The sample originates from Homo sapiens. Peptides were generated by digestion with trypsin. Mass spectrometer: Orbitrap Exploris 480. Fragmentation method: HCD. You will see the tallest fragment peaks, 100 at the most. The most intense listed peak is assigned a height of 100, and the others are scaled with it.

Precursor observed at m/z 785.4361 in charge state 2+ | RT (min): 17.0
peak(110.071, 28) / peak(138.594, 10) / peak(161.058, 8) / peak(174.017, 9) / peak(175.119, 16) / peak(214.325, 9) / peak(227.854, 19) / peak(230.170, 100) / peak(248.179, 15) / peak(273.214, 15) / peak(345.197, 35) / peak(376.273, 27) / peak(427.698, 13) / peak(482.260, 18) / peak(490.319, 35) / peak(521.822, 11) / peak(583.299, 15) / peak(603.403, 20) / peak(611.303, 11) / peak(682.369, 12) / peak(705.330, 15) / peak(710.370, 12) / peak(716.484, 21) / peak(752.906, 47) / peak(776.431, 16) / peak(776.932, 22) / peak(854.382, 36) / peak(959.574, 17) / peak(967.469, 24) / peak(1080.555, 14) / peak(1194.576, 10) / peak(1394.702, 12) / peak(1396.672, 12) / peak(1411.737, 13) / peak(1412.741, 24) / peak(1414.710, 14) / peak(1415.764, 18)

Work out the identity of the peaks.
ion	m/z
whole tag	230.17
b5	854.38
b1	345.20
y2	490.32
immonium H	110.07
y1	376.27
b6	967.47
parent-NH3++	776.93
y4	716.48
y3	603.40
b2	482.26
y6	959.57
parent-H2O++	776.43
a3	583.30
b7	1080.56
b5++	427.70
b3	611.30
b8	1194.58

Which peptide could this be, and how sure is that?
(tmt)-DHENELLNK(tmt)
Reliability: secure

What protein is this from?
Complement C2 (C2, P06681), residues 602 to 610.

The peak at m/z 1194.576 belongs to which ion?
The peak at m/z 1194.576 is assigned to b8, which represents the first 8 residues (DHENELLN), charge 1+.

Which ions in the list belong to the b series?
b1, b2, b3, b5, b6, b7 and b8.

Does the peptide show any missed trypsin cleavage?
Missed cleavages: none.